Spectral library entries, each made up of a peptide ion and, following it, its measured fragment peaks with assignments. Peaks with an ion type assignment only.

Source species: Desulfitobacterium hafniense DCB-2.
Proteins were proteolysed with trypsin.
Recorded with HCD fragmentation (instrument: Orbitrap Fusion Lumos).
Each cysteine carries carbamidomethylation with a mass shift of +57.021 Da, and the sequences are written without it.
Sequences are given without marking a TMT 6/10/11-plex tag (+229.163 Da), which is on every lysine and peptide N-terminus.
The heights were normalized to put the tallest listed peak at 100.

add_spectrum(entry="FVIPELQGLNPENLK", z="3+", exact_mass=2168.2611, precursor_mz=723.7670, data=[(101.072, 3, "immonium Q"), (186.089, 5, "int(QG)"), (199.110, 11, "int(PE-CO)"), (227.105, 19, "int(PE)"), (230.172, 19, "cleaved tag"), (242.152, 5, "int(LQ)"), (299.174, 5, "int(LQG)"), (340.190, 5, "int(IPE)"), (341.149, 9, "int(NPE)"), (349.247, 4, "a1"), (376.280, 29, "y1"), (377.243, 18, "b1"), (415.257, 8, "y5^2"), (448.317, 7, "a2"), (468.250, 5, "int(PELQ)"), (476.312, 50, "b2"), (489.365, 15, "y2"), (525.272, 3, "int(PELQG)"), (557.334, 8, "y8^2"), (561.402, 8, "a3"), (586.382, 3, "y3-NH3"), (589.397, 100, "b3"), (603.409, 30, "y3"), (714.442, 6, "y4-H2O"), (732.453, 15, "y4"), (787.499, 8, "a5"), (812.482, 3, "y5-NH3"), (815.494, 70, "b5"), (829.506, 61, "y5"), (900.584, 5, "a6"), (926.523, 4, "y6-NH3"), (928.579, 23, "b6"), (943.550, 13, "y6"), (1056.638, 8, "b7"), (1113.660, 15, "b8")])
Confidence: almost certain